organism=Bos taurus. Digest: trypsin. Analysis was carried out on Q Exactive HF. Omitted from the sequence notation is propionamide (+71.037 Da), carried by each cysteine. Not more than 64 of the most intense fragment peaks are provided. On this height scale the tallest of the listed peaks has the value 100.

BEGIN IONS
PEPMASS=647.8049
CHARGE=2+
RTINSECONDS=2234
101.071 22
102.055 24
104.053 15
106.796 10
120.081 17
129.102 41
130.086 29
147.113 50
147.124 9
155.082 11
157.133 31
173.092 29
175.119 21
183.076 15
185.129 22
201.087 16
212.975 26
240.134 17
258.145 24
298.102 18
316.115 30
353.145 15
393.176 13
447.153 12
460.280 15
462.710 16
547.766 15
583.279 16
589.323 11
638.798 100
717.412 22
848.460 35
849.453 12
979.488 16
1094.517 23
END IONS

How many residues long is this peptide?
11 residues long.

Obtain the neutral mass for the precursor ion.
Take the m/z, subtract 1.00728, multiply what remains by 2, and you get 1293.595 Da.

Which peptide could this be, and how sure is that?
EADMMKEALEK (0.99)

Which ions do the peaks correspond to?
147.113 [y(1) +K] | 460.280 [y(4) +ALE] | 589.323 [y(5) +E] | 717.412 [y(6) +K] | 848.460 [y(7) +M] | 979.488 [y(8) +M] | 1094.517 [y(9) +D] | 547.766 [y(9)^2+] | 583.279 [y(10)^2+ +A] | 201.087 [b(2) +EA] | 316.115 [b(3) +D] | 447.153 [b(4) +M] | 129.102 [y(1)-H2O] | 130.086 [y(1)-NH3] | 258.145 [y(2)-H2O] | 183.076 [b(2)-H2O] | 298.102 [b(3)-H2O] | 102.055 [a(1)] | 173.092 [a(2)] | 638.798 [precursor-H2O^2+] | 157.133 [int(AL-CO)] | 185.129 [int(AL)] | 104.053 [M immonium]

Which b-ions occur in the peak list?
b2, b3 and b4.

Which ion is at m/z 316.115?
That's b(3) at m/z 316.115, in other words the first 3 residues (EAD), charge 1+.

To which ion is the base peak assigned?
Peak at m/z 638.798, assigned precursor-H2O^2+: the whole peptide after loss of water.

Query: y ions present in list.
y1, y4, y5, y6, y7, y8, y9 and y10.